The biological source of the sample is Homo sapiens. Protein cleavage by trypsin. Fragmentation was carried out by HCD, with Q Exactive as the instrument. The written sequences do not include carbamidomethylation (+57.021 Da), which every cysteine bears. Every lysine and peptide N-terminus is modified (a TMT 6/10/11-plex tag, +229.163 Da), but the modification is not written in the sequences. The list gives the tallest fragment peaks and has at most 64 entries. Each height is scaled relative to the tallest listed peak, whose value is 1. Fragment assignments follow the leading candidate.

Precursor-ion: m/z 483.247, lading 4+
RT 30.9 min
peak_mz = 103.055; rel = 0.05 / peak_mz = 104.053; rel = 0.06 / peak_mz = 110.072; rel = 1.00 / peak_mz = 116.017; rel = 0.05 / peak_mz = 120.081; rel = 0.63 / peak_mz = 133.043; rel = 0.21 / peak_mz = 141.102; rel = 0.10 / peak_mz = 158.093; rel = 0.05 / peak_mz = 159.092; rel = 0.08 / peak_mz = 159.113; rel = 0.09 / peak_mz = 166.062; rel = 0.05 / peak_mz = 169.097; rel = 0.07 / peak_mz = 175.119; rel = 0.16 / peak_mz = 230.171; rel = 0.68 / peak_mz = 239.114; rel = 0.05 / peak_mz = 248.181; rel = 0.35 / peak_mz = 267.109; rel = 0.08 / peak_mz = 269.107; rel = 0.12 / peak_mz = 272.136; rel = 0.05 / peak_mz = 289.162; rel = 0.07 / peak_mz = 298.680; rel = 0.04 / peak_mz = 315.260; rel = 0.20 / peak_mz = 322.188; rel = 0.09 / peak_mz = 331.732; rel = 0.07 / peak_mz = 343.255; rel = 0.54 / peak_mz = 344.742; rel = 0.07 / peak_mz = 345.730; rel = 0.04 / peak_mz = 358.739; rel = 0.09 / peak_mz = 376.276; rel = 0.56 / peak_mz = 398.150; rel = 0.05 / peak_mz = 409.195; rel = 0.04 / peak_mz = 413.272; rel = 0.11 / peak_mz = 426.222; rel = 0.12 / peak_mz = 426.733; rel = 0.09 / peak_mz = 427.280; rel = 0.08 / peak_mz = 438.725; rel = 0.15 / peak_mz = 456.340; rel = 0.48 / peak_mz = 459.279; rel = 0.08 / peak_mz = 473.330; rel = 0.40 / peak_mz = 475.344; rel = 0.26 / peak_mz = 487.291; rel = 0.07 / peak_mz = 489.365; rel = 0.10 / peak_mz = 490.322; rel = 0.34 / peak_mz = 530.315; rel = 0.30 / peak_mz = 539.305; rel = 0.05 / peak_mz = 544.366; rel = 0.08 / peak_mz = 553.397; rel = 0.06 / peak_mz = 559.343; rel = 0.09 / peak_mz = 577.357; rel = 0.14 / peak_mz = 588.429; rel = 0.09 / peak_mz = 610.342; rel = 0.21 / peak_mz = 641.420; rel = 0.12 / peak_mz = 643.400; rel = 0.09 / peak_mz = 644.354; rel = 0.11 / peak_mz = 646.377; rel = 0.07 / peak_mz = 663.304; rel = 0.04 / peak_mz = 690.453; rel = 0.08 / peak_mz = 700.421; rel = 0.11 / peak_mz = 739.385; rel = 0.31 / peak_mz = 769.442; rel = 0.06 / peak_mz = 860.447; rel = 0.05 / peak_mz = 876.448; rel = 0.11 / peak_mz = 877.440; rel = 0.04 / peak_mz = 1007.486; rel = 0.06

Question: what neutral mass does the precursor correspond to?
Applying (m/z − 1.00728) × 4 yields 1928.959 Da.

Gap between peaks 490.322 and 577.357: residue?
Peak-to-peak difference 87.035; matches serine (S), residue mass 87.032.

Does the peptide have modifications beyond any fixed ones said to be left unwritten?
No modifications to list.

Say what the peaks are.
175.12: y1 +R; 289.16: y2 +N; 426.22: y3 +H; 539.31: y4 +L; 610.34: y5 +A; 739.39: y6 +E; 876.45: y7 +H; 438.73: y7^2; 1007.49: y8 +M; 343.26: b1 +I; 490.32: b2 +F; 577.36: b3 +S; 158.09: y1-NH3; 272.14: y2-NH3; 409.20: y3-NH3; 559.34: b3-H2O; 315.26: a1; 239.11: int HE-CO; 267.11: int HE; 269.11: int MH; 322.19: int ALH; 398.15: int MHE; 104.05: imm M; 110.07: imm H; 120.08: imm F; 133.04: imm C(cam); 230.17: tag ion

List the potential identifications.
{"IFSCSVMHEALHNR": "99%"}

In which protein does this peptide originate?
Immunoglobulin heavy constant gamma 3 (IGHG3, P01860), residues 352 to 365.

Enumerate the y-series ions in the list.
y1, y2, y3, y4, y5, y6, y7 and y8.